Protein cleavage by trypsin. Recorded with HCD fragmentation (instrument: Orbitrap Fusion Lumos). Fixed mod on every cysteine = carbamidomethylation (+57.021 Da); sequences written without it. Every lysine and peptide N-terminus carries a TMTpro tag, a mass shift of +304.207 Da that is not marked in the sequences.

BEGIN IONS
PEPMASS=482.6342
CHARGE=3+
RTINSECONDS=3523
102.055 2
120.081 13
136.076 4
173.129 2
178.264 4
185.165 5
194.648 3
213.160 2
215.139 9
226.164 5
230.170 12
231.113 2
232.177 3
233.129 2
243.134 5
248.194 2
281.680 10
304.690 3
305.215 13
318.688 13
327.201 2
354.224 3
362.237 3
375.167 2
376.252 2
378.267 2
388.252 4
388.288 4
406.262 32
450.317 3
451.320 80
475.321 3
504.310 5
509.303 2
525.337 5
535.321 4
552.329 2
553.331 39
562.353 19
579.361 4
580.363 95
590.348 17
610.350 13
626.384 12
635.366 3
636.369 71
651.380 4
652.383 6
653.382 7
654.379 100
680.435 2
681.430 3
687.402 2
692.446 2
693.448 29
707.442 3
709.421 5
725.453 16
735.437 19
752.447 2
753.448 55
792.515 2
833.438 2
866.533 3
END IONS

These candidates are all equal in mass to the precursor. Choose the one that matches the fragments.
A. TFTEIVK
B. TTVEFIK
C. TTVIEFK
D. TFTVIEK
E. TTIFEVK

D fits best.

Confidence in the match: 0.99
Fragment matches:
ion	m/z
b3	654.379
y2	580.363
y1	451.320
b3-H2O	636.369
b4	753.448
b2	553.331
b1	406.262
y3	693.448
b4-H2O	735.437
y2-H2O	562.353
a4	725.453
Imm-F	120.081
cleaved tag	305.215
a3	626.384
y2-H2O++	281.680
int IE-CO	215.139
int IE	243.134
int VI-CO	185.165
a2	525.337
y1++	226.164
b2-H2O	535.321
y4-NH3++	388.252
b5	866.533
y4	792.515
Imm-E	102.055
a1	378.267
int VI	213.160